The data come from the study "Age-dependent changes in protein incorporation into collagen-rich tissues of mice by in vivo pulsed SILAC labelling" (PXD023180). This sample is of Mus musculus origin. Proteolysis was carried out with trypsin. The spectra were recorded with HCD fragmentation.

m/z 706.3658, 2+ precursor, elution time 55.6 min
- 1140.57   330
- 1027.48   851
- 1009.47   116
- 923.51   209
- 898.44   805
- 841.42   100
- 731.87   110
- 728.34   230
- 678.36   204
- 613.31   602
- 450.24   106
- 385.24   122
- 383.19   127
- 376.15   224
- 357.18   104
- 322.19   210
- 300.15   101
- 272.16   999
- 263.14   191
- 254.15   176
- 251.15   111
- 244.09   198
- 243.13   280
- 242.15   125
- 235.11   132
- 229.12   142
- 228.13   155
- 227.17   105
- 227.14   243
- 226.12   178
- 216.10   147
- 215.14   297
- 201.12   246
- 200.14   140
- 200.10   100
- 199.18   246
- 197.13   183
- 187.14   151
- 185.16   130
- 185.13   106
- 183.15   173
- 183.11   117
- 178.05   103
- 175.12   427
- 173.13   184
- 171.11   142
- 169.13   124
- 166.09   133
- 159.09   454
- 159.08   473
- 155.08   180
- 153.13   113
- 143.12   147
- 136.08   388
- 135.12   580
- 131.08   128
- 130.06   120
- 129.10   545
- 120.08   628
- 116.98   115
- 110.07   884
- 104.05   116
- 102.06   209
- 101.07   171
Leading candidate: TGLIEGLDYQFR
Est. probability: 99%
Mods: none
Chemical formula: C64H98N16O20
Error: +1.9 ppm
Backbone bonds with an ion: 10 of 11
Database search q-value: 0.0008
Protein: Titin (Ttn, A2ASS6)
Location: 29608-29619
Protein's organism: Mus musculus
Specificity: one end was not made by the enzyme
Order taken from the database: T1-G2
Identified fragments: 101.07 imm(Q); 102.06 imm(E); 120.08 imm(F); 131.08 a2; 136.08 imm(Y); 143.12 internal GL-CO; 159.08 b2; 171.11 internal GL; 175.12 y1; 199.18 internal LI-CO; 201.12 internal LD-CO; 215.14 internal IE-CO; 227.17 internal LI; 229.12 internal LD; 243.13 internal IE; 254.15 b3-H2O; 272.16 b3; 300.15 internal IEG; 322.19 y2; 385.24 b4; 450.24 y3; 613.31 y4; 728.34 y5; 841.42 y6; 898.44 y7; 1009.47 y8-H2O; 1027.48 y8; 1140.57 y9